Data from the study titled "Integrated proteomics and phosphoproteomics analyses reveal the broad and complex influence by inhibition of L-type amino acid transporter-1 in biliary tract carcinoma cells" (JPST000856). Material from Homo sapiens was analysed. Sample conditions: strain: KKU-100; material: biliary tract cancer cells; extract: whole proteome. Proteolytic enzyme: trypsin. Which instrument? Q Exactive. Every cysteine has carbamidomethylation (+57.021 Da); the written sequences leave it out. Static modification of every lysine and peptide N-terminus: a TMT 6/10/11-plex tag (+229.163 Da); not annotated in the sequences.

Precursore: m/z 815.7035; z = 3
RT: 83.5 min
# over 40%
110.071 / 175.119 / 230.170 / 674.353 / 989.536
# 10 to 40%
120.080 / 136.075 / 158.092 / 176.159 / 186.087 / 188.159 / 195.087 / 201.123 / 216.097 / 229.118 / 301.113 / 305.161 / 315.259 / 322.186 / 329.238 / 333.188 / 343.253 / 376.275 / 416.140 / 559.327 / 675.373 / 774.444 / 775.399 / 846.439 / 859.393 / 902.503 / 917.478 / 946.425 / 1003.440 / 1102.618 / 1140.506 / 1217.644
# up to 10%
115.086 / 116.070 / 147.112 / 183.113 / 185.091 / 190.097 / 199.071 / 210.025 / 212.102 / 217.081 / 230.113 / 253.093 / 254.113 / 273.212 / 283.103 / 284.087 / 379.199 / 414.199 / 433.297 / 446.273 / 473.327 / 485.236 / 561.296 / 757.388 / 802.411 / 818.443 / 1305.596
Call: LTDDTAAESGDHGSSSFSEFR
ID confidence: high, 99%
PTMs: only the fixed ones
Precursor mass error: -1.8 ppm
Share of listed intensity explained: 58%
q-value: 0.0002
Protein match: E3 ubiquitin-protein ligase RNFT1 (RNFT1, Q5M7Z0)
Location: 125-145
Neutral mass: 2444.089 Da
Stretches of unproven order: T2-D3, E8-D11, S15-E19
Fragment assignments:
- imm. H, 110.071
- whole tag, 230.170
- y1, 175.119
- b4, 674.353
- y9, 1003.440
- imm. F, 120.080
- b5, 775.399
- y2, 322.186
- b6, 846.439
- y1-NH3, 158.092
- b3, 559.327
- b1, 343.253
- b7, 917.478
- a1, 315.259
- y7, 859.393
- y10, 1140.506
- y8, 946.425
- internal-HG, 195.087
- y2-NH3, 305.161
- internal-TD-H2O, 199.071
- b11, 1305.596
- a6, 818.443
- internal-TD, 217.081
- b5-H2O, 757.388
- internal-DH, 253.093